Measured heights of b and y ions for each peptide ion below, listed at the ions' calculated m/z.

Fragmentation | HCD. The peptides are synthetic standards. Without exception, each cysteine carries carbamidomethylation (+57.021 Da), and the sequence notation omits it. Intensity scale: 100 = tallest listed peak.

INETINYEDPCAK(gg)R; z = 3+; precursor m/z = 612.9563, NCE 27
[175.119,8](y1+) [228.134,24](b2+) [357.177,8](b3+) [373.192,72](y5++) [417.257,7](y2+)
[430.706,8](y6++) [458.225,11](b4+) [488.294,13](y3+) [571.309,7](b5+) [576.759,8](y8++)
[633.780,12](y9++) [648.325,16](y4+) [685.352,10](b6+) [690.322,10](y10++) [740.846,9](y11++)
[745.377,100](y5+) [805.367,14](y12++) [848.415,5](b7+) [860.404,39](y6+) [862.389,16](y13++)
[989.447,25](y7+) [1092.484,3](b9+) [1152.510,18](y8+) [1266.553,16](y9+) [1379.637,3](y10+)

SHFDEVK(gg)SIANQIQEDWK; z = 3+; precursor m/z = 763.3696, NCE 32
[147.113,26](y1+) [225.098,100](b2+) [333.192,51](y2+) [372.167,26](b3+) [448.219,20](y3+)
[479.225,6](b7++) [487.194,17](b4+) [522.741,6](b8++) [577.262,28](y4+) [614.801,4](b10++)
[616.236,44](b5+) [705.320,43](y5+) [715.305,71](b6+) [735.852,5](b12++) [787.402,6](y12++)
[818.404,48](y6+) [946.463,19](y7+) [957.442,24](b7+) [1044.474,15](b8+) [1060.506,45](y8+)
[1131.543,50](y9+) [1228.596,9](b10+) [1244.627,12](y10+) [1331.659,18](y11+)

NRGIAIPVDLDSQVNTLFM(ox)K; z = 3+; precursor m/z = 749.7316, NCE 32
[147.113,4](y1+) [271.151,2](b2+) [294.148,11](y2+) [313.193,1](b6++) [361.719,6](b7++)
[441.217,15](y3+) [468.767,2](b9++) [512.294,15](b5+) [554.301,6](y4+) [625.378,100](b6+)
[655.348,5](y5+) [739.902,2](b14++) [769.391,17](y6+) [811.908,2](y14++) [821.499,10](b8+)
[847.447,1](b16++) [868.460,14](y7+) [936.526,30](b9+) [996.518,3](y8+) [1049.610,4](b10+)
[1083.550,6](y9+) [1164.637,7](b11+) [1198.577,6](y10+) [1251.669,2](b12+) [1311.661,1](y11+)
[1379.728,2](b13+) [1426.688,2](y12+)

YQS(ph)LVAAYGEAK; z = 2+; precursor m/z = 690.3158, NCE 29
[147.113,7](y1+) [218.150,15](y2+) [292.129,49](b2+) [347.193,3](y3+) [404.214,21](y4+)
[459.128,9](b3+) [567.277,29](y5+) [608.784,7](y11++) [638.314,34](y6+) [671.280,4](b5+)
[709.352,100](y7+) [808.420,58](y8+) [921.504,25](y9+) [1088.502,39](y10+)

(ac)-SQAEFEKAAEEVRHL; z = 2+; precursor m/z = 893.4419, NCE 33
[258.108,36](b2+) [269.161,20](y2+) [329.146,100](b3+) [425.262,11](y3+) [458.188,60](b4+)
[524.330,26](y4+) [526.796,8](y9++) [591.317,4](y10++) [605.257,13](b5+) [653.373,14](y5+)
[664.852,10](y11++) [729.373,4](y12++) [734.299,3](b6+) [759.365,5](b13++) [764.891,6](y13++)
[782.416,16](y6+) [827.895,7](b14++) [853.453,38](y7+) [924.490,60](y8+) [933.431,7](b8+)
[1004.468,3](b9+) [1052.585,32](y9+) [1133.511,2](b10+) [1181.627,21](y10+) [1262.554,1](b11+)
[1328.696,23](y11+) [1457.738,9](y12+) [1517.723,2](b13+) [1528.775,5](y13+)

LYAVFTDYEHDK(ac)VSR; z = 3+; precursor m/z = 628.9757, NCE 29
[175.119,3](y1+) [262.151,3](y2+) [277.155,36](b2+) [348.192,23](b3+) [361.219,3](y3+)
[392.209,3](y6++) [447.260,2](b4+) [531.325,6](y4+) [538.262,11](y8++) [595.775,11](y9++)
[646.299,35](y10++) [719.833,87](y11++) [769.368,41](y12++) [783.411,19](y6+) [804.886,100](y13++)
[886.418,18](y14++) [912.453,11](y7+) [1075.517,9](y8+) [1190.544,10](y9+) [1291.591,9](y10+)
[1438.660,4](y11+)

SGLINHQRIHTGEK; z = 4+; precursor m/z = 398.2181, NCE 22
[145.061,12](b2+) [147.113,3](y1+) [258.145,5](b3+) [333.177,2](y3+) [369.200,3](y9+++)
[386.216,2](b10+++) [407.215,16](y10+++) [420.738,2](y7++) [434.225,2](y4+) [438.906,6](b12+++)
[444.909,62](y11+++) [481.920,4](b13+++) [482.604,71](y12+++) [484.767,8](y8++) [485.272,4](b5+)
[501.611,100](y13+++) [553.297,7](y9++) [578.820,1](b10++) [610.318,17](y10++) [666.860,9](y11++)

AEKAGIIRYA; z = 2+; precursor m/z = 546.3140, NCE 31
[201.087,9](b2+) [253.118,2](y2+) [329.182,4](b3+) [400.219,15](b4+) [409.219,5](y3+)
[420.259,2](b8++) [446.274,43](y8++) [457.241,2](b5+) [501.790,6](b9++) [510.795,6](y9++)
[522.303,15](y4+) [570.325,2](b6+) [635.388,6](y5+) [692.409,72](y6+) [763.446,100](y7+)
[891.541,24](y8+)